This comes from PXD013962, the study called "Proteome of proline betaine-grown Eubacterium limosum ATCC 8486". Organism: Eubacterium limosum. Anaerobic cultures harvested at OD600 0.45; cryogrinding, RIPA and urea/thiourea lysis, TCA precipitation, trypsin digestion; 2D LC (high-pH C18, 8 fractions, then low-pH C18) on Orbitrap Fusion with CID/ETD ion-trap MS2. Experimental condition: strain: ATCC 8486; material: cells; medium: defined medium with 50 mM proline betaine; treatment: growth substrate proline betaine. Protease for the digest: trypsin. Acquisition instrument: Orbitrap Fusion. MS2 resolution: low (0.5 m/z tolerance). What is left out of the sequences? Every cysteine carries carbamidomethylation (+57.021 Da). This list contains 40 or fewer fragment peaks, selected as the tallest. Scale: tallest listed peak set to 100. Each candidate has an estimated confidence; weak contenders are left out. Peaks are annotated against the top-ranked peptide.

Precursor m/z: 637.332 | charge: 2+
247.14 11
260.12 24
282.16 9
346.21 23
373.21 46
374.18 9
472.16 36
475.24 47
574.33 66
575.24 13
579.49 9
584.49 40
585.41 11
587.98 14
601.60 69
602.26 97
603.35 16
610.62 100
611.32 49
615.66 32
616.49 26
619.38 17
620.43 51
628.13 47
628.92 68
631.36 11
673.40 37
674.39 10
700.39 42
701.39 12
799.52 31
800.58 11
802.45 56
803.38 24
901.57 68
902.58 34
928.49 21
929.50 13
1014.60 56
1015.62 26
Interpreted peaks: y8 901.57 | y5 574.33 | y7 802.45 | y9 1014.60 | precursor-H2O++ 628.13 | y4 475.24 | b3 373.21 | b6 700.39 | y6 673.40 | b4 472.16 | y8 M+1 902.58 | b7 799.52 | y9 M+1 1015.62 | b2 260.12 | y7 M+1 803.38 | y3 346.21 | b8 928.49 | y10++ 587.98 | y5 M+1 575.24 | b8 M+1 929.50 | b6 M+1 701.39 | b7 M+1 800.58 | y6 M+1 674.39 | b3 M+1 374.18
ID: VCIVEVVENGR
Conf.: 99%
Mods: only the fixed ones
Chemical formula: C53H92N16O18S
Calculated monoisotopic mass: 1272.6496 Da
Bond coverage: 8 of 10
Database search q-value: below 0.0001
Observed mass: 1272.649 Da
Stretches of unproven order: N9-R11